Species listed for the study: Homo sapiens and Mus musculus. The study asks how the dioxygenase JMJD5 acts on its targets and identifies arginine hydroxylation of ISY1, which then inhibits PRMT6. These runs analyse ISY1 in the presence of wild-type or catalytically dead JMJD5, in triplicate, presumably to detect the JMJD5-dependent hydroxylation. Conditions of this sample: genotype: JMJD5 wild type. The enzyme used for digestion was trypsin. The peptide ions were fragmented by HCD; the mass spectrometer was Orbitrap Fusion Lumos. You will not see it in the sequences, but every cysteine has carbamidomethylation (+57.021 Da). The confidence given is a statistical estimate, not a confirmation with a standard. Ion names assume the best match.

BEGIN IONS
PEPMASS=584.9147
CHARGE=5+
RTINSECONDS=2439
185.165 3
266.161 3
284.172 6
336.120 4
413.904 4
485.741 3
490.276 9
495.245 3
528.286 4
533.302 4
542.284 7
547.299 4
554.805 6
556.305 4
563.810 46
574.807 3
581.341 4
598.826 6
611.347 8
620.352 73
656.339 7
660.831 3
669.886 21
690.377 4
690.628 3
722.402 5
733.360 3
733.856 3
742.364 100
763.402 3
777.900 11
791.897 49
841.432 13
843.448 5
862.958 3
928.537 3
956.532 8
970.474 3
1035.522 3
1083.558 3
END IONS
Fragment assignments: y_2 +HK 284.172, y_5 +PSL 581.341, y_8(2+) +NRQ 490.276, y_9(2+) +F 563.810, y_10(2+) +L 620.352, y_10(3+) 413.904, y_11(2+) +V 669.886, y_15(2+) 862.958, b_3 +YGD 336.120, b_8 970.474, b_8(2+) 485.741, b_9 +L 1083.558, b_9(2+) 542.284, b_10(2+) +I 598.826, b_11(2+) +D 656.339, b_13(2+) +GD 742.364, b_13(3+) 495.245, b_14(2+) +V 791.897, b_15(2+) +V 841.432, y_2-18 266.161, y_9-18(2+) 554.805, y_10-18(2+) 611.347, b_13-18(2+) 733.360, b_13-17(2+) 733.856
Shortlist:
1) YGDIVERHLIDGDVVLFNRQPSLHK [secure]
Calculated mass: 2919.5355 Da
Share of listed intensity explained: 85%
Backbone bonds with an ion: 12 of 24
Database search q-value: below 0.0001
Protein match: DNA-directed RNA polymerase III subunit RPC1 (POLR3A, O14802)
Residues the ladder does not order: Y1-D3, I4-H8, G12-D13, N18-Q20, P21-L23, H24-K25